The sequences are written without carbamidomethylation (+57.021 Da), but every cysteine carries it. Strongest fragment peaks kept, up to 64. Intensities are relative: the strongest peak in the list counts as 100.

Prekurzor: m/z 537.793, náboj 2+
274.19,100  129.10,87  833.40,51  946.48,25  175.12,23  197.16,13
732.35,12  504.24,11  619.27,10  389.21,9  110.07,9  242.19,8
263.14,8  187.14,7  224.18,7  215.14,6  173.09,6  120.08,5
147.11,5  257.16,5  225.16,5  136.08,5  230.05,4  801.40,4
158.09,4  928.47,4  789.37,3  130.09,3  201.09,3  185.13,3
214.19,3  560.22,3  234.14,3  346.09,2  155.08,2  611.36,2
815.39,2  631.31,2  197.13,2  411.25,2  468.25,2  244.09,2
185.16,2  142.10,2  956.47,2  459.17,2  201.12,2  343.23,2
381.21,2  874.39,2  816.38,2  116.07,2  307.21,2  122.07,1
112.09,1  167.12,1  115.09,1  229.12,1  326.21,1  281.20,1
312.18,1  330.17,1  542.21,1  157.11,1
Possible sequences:
1. KLTLDDDVR [secure]
PTMs: none
Chemical formula: C45H79N13O17
Calculated monoisotopic mass: 1073.5717 Da
Order not shown by the fragments: none
Fragment annotation:
ion	m/z
y(1)	175.12
y(2)	274.19
y(3)	389.21
y(4)	504.24
y(5)	619.27
y(6)	732.35
y(7)	833.40
y(8)	946.48
b(2)	242.19
b(3)	343.23
b(7)	801.40
y(1)-H2O	157.11
y(1)-NH3	158.09
y(2)-NH3	257.16
y(7)-H2O	815.39
y(8)-H2O	928.47
b(2)-H2O	224.18
b(2)-NH3	225.16
b(3)-NH3	326.21
a(2)	214.19
internal LT-CO	187.14
internal LT-H2O	197.13
internal LD-CO	201.12
internal LT	215.14
internal LD	229.12
internal TLD	330.17
internal DDD	346.09
internal LDDD	459.17
Imm-R-NH3	112.09

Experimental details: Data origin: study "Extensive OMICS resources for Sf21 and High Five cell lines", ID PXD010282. The study's record names Spodoptera frugiperda and Trichoplusia ni. Sample details: strain: Sf21; material: cells; extract: tryptic peptides, high pH reversed-phase prefractionated; method: MaxQuant Andromeda peak list, HCD FTMS. Digest: trypsin. These are deconvoluted peaks, so an ion of higher charge, the precursor included, can appear at its 1+ m/z.